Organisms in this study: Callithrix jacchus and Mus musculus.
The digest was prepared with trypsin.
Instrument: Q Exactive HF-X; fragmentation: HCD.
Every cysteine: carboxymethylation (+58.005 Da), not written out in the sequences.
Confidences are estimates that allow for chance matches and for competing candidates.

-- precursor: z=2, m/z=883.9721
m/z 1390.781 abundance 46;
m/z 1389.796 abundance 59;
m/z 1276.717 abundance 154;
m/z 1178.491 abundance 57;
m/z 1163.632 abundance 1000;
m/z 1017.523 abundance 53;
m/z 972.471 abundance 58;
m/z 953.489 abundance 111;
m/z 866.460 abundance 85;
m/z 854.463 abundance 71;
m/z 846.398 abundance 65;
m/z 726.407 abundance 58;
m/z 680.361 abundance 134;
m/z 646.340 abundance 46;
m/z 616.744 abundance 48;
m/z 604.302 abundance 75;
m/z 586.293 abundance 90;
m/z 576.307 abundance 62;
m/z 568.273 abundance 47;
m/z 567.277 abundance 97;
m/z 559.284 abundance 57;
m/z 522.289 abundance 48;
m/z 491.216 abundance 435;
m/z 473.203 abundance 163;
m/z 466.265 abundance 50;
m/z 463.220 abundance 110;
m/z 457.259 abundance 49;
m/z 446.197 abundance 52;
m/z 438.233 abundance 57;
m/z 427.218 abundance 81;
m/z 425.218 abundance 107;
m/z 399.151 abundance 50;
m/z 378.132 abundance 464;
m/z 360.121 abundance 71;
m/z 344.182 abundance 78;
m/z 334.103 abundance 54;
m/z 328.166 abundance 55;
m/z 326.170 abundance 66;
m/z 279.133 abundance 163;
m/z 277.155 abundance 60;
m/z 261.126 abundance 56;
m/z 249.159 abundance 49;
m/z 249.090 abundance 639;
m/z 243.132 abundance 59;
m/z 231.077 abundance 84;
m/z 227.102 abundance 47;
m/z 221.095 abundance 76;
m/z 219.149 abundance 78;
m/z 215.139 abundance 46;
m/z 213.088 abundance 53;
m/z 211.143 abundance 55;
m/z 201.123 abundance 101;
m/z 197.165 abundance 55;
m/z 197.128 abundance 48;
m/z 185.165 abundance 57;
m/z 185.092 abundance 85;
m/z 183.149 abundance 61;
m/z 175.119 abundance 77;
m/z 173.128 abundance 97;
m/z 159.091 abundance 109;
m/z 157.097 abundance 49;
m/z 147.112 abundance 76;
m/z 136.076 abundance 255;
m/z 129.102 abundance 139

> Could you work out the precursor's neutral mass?
Subtract 1.00728 from the m/z and multiply the result by 2: 1765.930 Da.

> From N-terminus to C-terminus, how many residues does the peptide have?
15 residues in total.

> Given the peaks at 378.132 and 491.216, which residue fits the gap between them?
Subtraction gives 113.084, which matches the residue mass of leucine or isoleucine (L/I) (113.084).

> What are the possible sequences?
M(+15.99)TELLPLSSVLEQYK
Reliability: 0.90
Alternatives: none

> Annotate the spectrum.
129.102 → y1-H2O
136.076 → Y immonium
147.112 → y1
173.128 → int LS-CO
183.149 → int LP-CO
185.092 → b2-CH4SO
201.123 → int LS
211.143 → int LP
215.139 → int EL-CO
221.095 → a2
231.077 → b2-H2O
243.132 → int EL
249.090 → b2
326.170 → int TEL-H2O
344.182 → int TEL
360.121 → b3-H2O
378.132 → b3
425.218 → y7-NH3 2+
427.218 → b4-CH4SO
438.233 → y3
463.220 → a4
473.203 → b4-H2O
491.216 → b4
567.277 → y4
576.307 → a5
586.293 → b5-H2O
604.302 → b5
680.361 → y5
866.460 → y7
953.489 → y8
1163.632 → y10
1276.717 → y11
1389.796 → y12

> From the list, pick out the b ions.
b2, b3, b4 and b5.

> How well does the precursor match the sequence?
The calculated m/z equals 883.9659; accordingly, the error equals +7.0 ppm.

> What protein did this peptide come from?
Noelin-2 (Olfm2, Q8BM13, Mus musculus), residues 120 to 134; the same sequence is also encoded elsewhere (other genes: 1).

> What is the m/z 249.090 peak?
Ion b2 is the peak at m/z 249.090: the first 2 residues (MT), charge 1+.